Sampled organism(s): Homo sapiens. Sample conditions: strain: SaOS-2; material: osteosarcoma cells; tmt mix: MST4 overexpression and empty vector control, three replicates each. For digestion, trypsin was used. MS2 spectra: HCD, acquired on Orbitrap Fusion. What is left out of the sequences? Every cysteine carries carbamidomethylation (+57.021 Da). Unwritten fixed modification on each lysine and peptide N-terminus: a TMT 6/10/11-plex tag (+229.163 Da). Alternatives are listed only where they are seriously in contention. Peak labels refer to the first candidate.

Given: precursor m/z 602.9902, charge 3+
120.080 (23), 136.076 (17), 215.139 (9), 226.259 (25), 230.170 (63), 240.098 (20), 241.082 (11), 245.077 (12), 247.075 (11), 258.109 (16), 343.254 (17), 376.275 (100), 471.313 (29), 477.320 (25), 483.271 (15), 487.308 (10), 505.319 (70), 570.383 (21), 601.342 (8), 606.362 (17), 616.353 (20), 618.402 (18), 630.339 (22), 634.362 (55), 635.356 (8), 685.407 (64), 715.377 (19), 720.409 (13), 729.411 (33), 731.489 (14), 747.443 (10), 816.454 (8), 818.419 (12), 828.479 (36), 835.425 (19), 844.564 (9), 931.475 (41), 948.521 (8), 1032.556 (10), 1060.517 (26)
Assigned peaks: [(376.275, "y1"), (505.319, "y2"), (634.362, "y3"), (747.443, "y4"), (343.254, "b1"), (471.313, "b2"), (570.383, "b3"), (685.407, "b4"), (816.454, "b5"), (931.475, "b6"), (1060.517, "b7"), (487.308, "y2-18"), (616.353, "y3-18"), (245.077, "internal DE"), (247.075, "internal DM"), (230.170, "intact tag")]
Match: LQVDMDELEEK [99%]
Modifications: only the fixed ones
Formula: C72[13C]8H133N15[15N]2O27S
Calculated mass: 1805.9487 Da
Bond coverage: 10 of 10
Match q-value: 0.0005
Taxon: Homo sapiens
Neutral mass: 1805.949 Da